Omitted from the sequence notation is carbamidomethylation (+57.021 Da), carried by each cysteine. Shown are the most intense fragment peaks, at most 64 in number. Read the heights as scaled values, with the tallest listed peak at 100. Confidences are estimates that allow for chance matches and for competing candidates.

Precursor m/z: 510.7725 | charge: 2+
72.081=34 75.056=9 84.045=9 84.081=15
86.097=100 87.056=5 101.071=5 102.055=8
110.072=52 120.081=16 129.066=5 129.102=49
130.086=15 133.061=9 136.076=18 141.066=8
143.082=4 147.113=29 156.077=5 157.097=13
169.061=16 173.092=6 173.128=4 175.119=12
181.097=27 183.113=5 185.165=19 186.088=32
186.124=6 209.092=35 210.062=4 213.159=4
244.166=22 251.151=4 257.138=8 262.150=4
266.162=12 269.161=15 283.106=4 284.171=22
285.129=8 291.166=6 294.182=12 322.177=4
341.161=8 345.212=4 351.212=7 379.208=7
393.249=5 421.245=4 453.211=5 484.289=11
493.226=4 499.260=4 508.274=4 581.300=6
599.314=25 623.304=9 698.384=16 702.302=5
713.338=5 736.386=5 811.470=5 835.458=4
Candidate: GQVLN(deam)YTPK, probability 99%
Chemical formula: C46H73N11O15
Error: +1.7 ppm
Cleavages seen: 7 of 8
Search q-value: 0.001
Order not shown by the fragments: G1-Q2
Peak annotations: 72.081 (immonium V) | 84.045 (immonium Q-NH3) | 84.081 (immonium K-NH3) | 86.097 (immonium L/I) | 101.071 (immonium Q) | 129.102 (y1-H2O) | 130.086 (y1-NH3) | 136.076 (immonium Y) | 147.113 (y1) | 169.061 (b2-NH3) | 186.088 (b2) | 244.166 (y2) | 345.212 (y3) | 493.226 (internal LN(deam)YT) | 508.274 (y4) | 623.304 (y5) | 736.386 (y6) | 835.458 (y7)

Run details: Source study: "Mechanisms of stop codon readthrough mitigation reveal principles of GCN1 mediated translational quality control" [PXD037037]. Species listed for the study: Caenorhabditis elegans and Homo sapiens. Protease: trypsin. Instrument used: Q Exactive HF. Fragmentation used: HCD.